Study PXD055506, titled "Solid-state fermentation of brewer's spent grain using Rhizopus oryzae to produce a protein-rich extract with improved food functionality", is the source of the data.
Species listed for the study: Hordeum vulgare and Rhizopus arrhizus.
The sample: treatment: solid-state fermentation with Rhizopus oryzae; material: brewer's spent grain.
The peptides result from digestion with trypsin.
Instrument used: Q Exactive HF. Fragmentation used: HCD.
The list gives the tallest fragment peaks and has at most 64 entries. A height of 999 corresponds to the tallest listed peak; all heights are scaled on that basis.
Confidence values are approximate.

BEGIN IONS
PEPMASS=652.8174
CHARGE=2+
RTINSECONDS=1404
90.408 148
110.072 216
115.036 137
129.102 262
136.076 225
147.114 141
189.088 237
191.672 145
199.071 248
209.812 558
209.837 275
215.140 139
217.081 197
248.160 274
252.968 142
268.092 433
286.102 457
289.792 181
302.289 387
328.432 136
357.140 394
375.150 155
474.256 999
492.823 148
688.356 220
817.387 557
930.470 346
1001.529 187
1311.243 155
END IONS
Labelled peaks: 147.114 = y1 +K; 248.160 = y2 +T; 474.256 = y4 +PE; 688.356 = y6 +VD; 817.387 = y7 +E; 930.470 = y8 +I; 1001.529 = y9 +A; 217.081 = b2 +DT; 375.150 = b4 +SA; 129.102 = y1-H2O; 199.071 = b2-H2O; 286.102 = b3-H2O; 357.140 = b4-H2O; 189.088 = a2
Top candidate: DTSAIEVDPETK
Match probability: 0.99
Other possibilities: none
Calculated monoisotopic mass: 1303.6143 Da | Mass error: +4.5 ppm | Matched intensity: 58% | Backbone bonds with an ion: 8 of 11 | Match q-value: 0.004 | Observed mass: 1303.620 Da | Order not fixed by the main ion series: D1-T2, V7-D8, P9-E10